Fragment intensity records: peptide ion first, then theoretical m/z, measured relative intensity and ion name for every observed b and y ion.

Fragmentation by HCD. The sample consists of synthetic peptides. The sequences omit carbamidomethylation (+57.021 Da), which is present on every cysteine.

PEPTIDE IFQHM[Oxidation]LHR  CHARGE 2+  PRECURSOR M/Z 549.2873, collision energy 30
> [492.745] 10000 (y7^2+)
> [175.119] 6406 (y1)
> [709.356] 5376 (y5)
> [355.182] 3940 (y5^2+)
> [837.415] 3518 (y6)
> [261.160] 2023 (b2)
> [572.297] 1990 (y4)
> [312.178] 1368 (y2)
> [389.218] 1127 (b3)

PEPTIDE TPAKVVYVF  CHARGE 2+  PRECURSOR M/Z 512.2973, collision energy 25
> [166.086] 10000 (y1)
> [759.440] 8389 (b7)
> [858.508] 6577 (b8)
> [429.758] 3179 (b8^2+)
> [380.224] 3154 (b7^2+)
> [265.155] 2778 (y2)
> [461.773] 2452 (y8^2+)
> [596.377] 2147 (b6)
> [825.487] 789 (y7)
> [497.308] 681 (b5)
> [199.108] 615 (b2)
> [398.240] 441 (b4)
> [428.218] 334 (y3)
> [922.540] 231 (y8)
> [270.145] 189 (b3)
> [754.450] 179 (y6)
> [298.692] 62 (b6^2+)
> [527.286] 39 (y4)
> [626.355] 24 (y5)

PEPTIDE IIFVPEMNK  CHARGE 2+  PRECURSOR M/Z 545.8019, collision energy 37
> [618.292] 10000 (y5)
> [227.175] 4202 (b2)
> [392.196] 2664 (y3)
> [261.156] 2366 (y2)
> [864.428] 1305 (y7)
> [717.360] 974 (y6)
> [374.244] 881 (b3)
> [521.239] 585 (y4)
> [309.649] 577 (y5^2+)
> [147.113] 330 (y1)
> [977.512] 168 (y8)
> [473.312] 16 (b4)
> [359.184] 11 (y6^2+)

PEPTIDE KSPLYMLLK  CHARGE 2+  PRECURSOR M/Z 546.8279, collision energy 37
> [877.522] 10000 (y7)
> [147.113] 9605 (y1)
> [667.385] 7571 (y5)
> [439.264] 5171 (y7^2+)
> [260.197] 4760 (y2)
> [964.554] 4415 (y8)
> [780.469] 4277 (y6)
> [504.321] 3740 (y4)
> [373.281] 3308 (y3)
> [216.134] 3041 (b2)
> [720.375] 1206 (b6)
> [589.334] 855 (b5)
> [833.459] 840 (b7)
> [946.543] 594 (b8)
> [473.775] 325 (b8^2+)
> [426.271] 258 (b4)

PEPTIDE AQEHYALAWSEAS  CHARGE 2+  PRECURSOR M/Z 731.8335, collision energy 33
> [884.426] 10000 (b8)
> [813.389] 5562 (b7)
> [700.305] 4265 (b6)
> [629.268] 3098 (b5)
> [177.087] 3047 (y2)
> [466.204] 1743 (b4)
> [106.050] 1663 (y1)
> [1070.505] 1621 (b9)
> [1157.537] 733 (b10)
> [535.756] 731 (b9^2+)
> [442.717] 701 (b8^2+)
> [579.272] 682 (b10^2+)
> [407.198] 613 (b7^2+)
> [200.103] 603 (b2)
> [393.162] 423 (y4)
> [306.130] 367 (y3)
> [329.146] 325 (b3)
> [1286.580] 300 (b11)